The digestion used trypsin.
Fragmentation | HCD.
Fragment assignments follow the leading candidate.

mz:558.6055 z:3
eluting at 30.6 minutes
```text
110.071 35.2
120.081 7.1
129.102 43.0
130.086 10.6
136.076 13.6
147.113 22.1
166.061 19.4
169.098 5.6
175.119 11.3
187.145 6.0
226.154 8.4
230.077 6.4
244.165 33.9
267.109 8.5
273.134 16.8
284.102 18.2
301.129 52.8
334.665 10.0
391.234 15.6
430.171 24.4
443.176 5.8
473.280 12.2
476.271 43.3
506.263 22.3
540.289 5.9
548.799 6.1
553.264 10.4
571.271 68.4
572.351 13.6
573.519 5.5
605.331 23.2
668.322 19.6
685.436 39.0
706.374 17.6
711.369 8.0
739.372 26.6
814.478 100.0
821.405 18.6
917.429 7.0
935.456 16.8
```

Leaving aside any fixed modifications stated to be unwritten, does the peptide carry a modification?
None to report.

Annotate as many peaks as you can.
y1+ +K (147.113), y2+ +P (244.165), y3+ +F (391.234), y4+ +D (506.263), y5+ +V (605.331), y6+ +T (706.374), y7+ +D (821.405), y8+ +N (935.456), b2+ +KP (226.154), b5+ +TED (571.271), b6+ +P (668.322), b6++ (334.665), b7+ +A (739.372), y1-H2O+ (129.102), y1-NH3+ (130.086), y8-H2O+ (917.429), b5-H2O+ (553.264), a7+ (711.369), int. PA (169.098), int. ND (230.077), int. PTED (443.176), immonium F (120.081)

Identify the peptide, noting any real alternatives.
KPTEDPANDTVDFPK
Probability correct: 99%
Competing matches: nothing close

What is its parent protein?
Catenin delta-1 (Ctnnd1, P30999, Mus musculus), residues 634 to 648; it is shared, with other genes numbering 1.

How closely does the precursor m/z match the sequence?
Referenced to the computed m/z of 558.6054, the error is +0.1 ppm.